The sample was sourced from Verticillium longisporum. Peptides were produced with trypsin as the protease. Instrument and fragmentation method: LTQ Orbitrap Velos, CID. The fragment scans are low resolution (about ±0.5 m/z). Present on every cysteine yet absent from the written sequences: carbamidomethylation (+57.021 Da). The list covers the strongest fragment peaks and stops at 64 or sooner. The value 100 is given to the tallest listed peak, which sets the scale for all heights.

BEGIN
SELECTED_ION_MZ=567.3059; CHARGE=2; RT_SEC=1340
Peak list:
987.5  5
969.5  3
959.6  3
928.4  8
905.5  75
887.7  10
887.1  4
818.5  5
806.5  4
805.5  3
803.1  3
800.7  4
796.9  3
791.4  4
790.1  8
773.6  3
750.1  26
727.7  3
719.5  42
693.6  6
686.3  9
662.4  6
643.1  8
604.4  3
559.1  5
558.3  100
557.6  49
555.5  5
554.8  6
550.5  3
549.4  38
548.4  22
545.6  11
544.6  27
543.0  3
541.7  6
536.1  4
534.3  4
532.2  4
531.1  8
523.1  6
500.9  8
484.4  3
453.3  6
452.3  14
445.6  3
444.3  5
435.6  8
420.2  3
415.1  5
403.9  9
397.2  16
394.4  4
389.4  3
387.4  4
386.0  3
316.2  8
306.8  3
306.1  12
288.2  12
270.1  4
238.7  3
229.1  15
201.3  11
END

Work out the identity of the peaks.
662.4 (y6); 719.5 (y7 +G); 818.5 (y8 +V); 905.5 (y9 +S); 229.1 (b2 +VE); 316.2 (b3 +S); 987.5 (b10); 397.2 (b4-H2O); 969.5 (b10-H2O); 288.2 (a3); 387.4 (a4); 201.3 (a2 or y2-NH3); 558.3 (precursor-H2O++)

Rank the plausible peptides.
VESVGTETLAK
Conf.: 99%

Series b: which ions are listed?
b2, b3 and b10.

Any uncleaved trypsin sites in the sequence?
None present.

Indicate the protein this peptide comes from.
PRELI/MSF1 domain-containing protein (BN1708_008035, A0A0G4N0D1), residues 289 to 299 (shared; other genes: 2).

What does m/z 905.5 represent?
What appears at m/z 905.5 is y9, namely the last 9 residues (SVGTETLAK), charge 1+.